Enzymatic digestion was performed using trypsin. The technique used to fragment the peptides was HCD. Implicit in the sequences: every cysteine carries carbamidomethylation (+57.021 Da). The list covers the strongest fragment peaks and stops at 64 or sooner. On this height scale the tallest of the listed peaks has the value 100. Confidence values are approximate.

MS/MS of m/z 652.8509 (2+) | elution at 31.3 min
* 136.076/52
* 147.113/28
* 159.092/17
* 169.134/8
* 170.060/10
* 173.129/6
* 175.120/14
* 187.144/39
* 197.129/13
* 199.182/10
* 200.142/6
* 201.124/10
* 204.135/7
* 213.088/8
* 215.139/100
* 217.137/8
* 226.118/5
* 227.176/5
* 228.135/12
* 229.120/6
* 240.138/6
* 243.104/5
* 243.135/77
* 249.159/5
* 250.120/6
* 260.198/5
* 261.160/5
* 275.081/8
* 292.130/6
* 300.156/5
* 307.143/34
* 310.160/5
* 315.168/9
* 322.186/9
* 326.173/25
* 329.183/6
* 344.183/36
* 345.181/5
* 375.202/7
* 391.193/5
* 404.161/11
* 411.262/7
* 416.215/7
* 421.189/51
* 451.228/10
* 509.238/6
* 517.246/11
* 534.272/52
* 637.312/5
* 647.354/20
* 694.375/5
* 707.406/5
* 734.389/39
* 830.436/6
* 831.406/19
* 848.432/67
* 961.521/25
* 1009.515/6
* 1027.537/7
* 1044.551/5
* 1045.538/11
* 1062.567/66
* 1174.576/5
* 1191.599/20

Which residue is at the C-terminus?
Lysine (K)

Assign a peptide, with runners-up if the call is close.
* IETLNSILNCK	confident, 99%

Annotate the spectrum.
215.139,a2
243.135,b2
848.432,y7
1062.567,y9
534.272,y4
421.189,y3
734.389,y6
344.183,b3
307.143,y2
147.113,y1
326.173,b3-H2O
961.521,y8
647.354,y5
1191.599,y10
831.406,y7-NH3
228.135,int LN
404.161,y3-NH3
1045.538,y9-NH3
517.246,y4-NH3
199.182,int IL-CO
201.124,int SI
315.168,int LNS
275.081,int NC
416.215,int TLNS
173.129,int SI-CO
329.183,int TLN
200.142,int LN-CO
227.176,int IL
1044.551,y9-H2O
1174.576,y10-NH3